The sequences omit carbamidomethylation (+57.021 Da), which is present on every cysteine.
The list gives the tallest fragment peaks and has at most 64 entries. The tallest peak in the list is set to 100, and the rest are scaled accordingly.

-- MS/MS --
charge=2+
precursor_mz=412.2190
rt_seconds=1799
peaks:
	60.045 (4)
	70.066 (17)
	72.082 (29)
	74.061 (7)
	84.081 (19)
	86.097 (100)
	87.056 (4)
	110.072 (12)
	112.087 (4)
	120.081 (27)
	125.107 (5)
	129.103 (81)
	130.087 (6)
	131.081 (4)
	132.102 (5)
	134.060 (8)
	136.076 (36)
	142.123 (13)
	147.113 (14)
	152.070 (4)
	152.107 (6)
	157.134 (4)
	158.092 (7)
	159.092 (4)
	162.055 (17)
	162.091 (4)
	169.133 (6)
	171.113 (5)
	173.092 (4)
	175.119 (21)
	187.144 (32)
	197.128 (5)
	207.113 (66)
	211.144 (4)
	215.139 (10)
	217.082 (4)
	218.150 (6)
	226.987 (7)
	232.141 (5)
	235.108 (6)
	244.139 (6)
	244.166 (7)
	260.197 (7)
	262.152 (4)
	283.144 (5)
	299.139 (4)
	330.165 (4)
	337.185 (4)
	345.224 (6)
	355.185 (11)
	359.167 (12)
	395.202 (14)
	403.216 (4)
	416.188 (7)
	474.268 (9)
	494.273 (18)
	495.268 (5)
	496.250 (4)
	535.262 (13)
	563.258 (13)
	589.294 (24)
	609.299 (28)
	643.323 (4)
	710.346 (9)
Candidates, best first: {"LTDVYGR": "99%"}
Modified residues: none
Theoretical neutral mass: 822.4236 Da
Share of listed intensity explained: 40%
Backbone bonds with an ion: 6 of 6
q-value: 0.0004
Order not fixed by the main ion series: none
Fragment matches:
- y1, 175.12
- y2, 232.14
- y3, 395.20
- y4, 494.27
- y5, 609.30
- y6, 710.35
- b2, 215.14
- b3, 330.17
- y1-NH3, 158.09
- b2-H2O, 197.13
- a2, 187.14
- p-H2O²⁺, 403.22
- V immonium, 72.08
- T immonium, 74.06
- L/I immonium, 86.10
- R-NH3 immonium, 112.09
- Y immonium, 136.08

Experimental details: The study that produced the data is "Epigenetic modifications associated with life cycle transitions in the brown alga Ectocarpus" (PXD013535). The sample comes from Ectocarpus siliculosus. Sample conditions: strain: Ec32; material: histones from isolated nuclei; extract: acid-extracted histones, SDS-PAGE gel band, protease digest. Proteins were proteolysed with trypsin. Peptides were fragmented with HCD and the spectra were recorded on Q Exactive HF-X.